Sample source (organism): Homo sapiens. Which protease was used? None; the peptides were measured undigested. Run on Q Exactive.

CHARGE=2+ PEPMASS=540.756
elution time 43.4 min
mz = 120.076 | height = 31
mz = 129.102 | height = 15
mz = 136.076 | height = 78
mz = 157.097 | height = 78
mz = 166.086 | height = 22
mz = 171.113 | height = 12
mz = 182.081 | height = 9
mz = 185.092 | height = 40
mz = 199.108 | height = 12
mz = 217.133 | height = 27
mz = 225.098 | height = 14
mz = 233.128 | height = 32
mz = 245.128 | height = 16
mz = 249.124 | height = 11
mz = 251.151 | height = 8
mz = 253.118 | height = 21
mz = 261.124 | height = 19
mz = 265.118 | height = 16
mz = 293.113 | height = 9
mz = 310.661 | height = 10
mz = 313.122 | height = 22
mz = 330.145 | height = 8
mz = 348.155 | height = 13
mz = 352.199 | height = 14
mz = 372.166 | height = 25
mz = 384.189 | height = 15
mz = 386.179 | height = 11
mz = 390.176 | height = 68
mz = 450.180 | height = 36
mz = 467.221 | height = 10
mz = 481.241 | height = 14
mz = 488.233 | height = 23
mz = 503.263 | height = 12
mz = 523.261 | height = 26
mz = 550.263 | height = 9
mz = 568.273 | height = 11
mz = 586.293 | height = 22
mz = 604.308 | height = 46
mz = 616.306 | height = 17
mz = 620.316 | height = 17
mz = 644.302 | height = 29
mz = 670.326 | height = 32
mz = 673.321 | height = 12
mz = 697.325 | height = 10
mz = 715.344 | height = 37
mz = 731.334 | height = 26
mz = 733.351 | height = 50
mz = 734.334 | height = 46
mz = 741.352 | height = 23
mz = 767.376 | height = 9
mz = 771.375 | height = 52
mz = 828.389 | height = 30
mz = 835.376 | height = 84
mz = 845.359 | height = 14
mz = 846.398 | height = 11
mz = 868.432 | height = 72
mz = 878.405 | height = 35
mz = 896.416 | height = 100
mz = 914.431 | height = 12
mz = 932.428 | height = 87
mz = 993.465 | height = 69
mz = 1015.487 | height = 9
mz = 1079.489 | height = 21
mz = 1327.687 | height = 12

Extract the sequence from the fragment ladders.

Precursor (2+) at m/z 540.756: neutral mass 1079.497 Da.

The y series goes from the C-terminus, and its starting value is water plus a proton (19.018):
y1 166.086: +147.068 = F
y2 253.118: +87.032 = S
y3 390.176: +137.058 = H
y4 503.263: +113.087 = L/I
y5 604.308: +101.045 = T
y6 733.351: +129.043 = E
y7 896.416: +163.065 = Y
y8 993.465: +97.049 = P
Remainder from the last y ion to MH+: 87.04 = S

b series, read from the N-terminus, starting from a proton (1.007):
b2 185.092: +184.085 = a gap that may be P + S (this step gives no order)
b3 348.155: +163.063 = Y
b 828.389: +480.234 = a gap (residues unknown)
Remaining mass between the last b ion and MH+ - H2O: 234.11 = a gap that may be A + Y, or F + S, or H + P (this step gives no order)

So the match is SPYETLHSF, and its mass works out to 1079.492 Da. The mass differences alone cannot distinguish L from I.

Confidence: almost certain
Fragment ions: 136.076 (Imm-Y), 157.097 (a2), 166.086 (y1), 185.092 (b2), 225.098 (internal-HS), 233.128 (internal-PY-28), 251.151 (internal-LH), 253.118 (y2), 261.124 (internal-PY), 265.118 (internal-YE-28), 293.113 (internal-YE), 330.145 (b3-18), 348.155 (b3), 352.199 (internal-TLH), 372.166 (y3-18), 390.176 (y3), 481.241 (internal-ETLH), 488.233 (y8-18^2+), 503.263 (y4), 586.293 (y5-18), 604.308 (y5), 673.321 (b6-18), 715.344 (y6-18), 733.351 (y6), 741.352 (internal-PYETLH), 828.389 (b7), 878.405 (y7-18), 896.416 (y7), 993.465 (y8)
Likely interfering peptide: FPTGNIHM[Oxidation]F [z=2] - 245.128 (b2), 313.122 (y2), 450.180 (y3), 734.334 (y6), 835.376 (y7), 932.428 (y8)